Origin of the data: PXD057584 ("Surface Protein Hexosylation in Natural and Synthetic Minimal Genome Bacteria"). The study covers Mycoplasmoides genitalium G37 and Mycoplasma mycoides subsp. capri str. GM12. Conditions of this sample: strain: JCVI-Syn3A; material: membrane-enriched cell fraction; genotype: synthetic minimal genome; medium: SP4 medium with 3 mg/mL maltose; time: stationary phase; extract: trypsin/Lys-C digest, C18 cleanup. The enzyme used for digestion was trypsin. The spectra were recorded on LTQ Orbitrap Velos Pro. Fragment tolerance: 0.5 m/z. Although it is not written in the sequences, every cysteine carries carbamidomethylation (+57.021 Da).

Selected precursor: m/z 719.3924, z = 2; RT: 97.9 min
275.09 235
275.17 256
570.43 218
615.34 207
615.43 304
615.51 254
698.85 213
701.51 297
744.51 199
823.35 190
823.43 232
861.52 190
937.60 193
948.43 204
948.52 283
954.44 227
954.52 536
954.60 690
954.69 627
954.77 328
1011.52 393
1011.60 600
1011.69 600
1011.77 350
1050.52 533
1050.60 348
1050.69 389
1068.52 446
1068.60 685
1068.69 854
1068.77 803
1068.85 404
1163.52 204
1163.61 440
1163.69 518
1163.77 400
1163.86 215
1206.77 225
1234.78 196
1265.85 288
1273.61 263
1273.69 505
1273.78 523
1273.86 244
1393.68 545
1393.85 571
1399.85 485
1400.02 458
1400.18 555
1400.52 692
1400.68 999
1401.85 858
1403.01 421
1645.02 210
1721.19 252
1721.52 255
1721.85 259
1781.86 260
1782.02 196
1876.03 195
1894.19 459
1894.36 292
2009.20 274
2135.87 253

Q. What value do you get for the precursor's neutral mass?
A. 1436.770 Da, from (m/z − 1.00728) × 2.

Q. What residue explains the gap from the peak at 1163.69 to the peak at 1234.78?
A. Delta = 71.09; match: alanine (A) (residue mass 71.04).

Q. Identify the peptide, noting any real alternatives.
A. {"PGSQGGPLENLIAGK": "90%"}

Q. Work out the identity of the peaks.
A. y3 +AGK (275.17); y6 +NLI (615.43); y7 +E (744.51); y9 +PL (954.60); y10 +G (1011.60); y11 +G (1068.69); b9 (823.43); b11 +NL (1050.52); b12 +I (1163.69); b13 +A (1234.78); b14-H2O (1273.69); a13 (1206.77); y9-NH3 or b10 (937.60)

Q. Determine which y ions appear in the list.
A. y3, y6, y7, y9, y10 and y11.

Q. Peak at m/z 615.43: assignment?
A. m/z 615.43 is identified as y6, representing the last 6 residues (NLIAGK), charge 1+.

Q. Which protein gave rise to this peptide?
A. Serine hydroxymethyltransferase (glyA, Q6MS85, Mycoplasma mycoides), residues 250 to 264.

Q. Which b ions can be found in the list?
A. b9, b11, b12 and b13.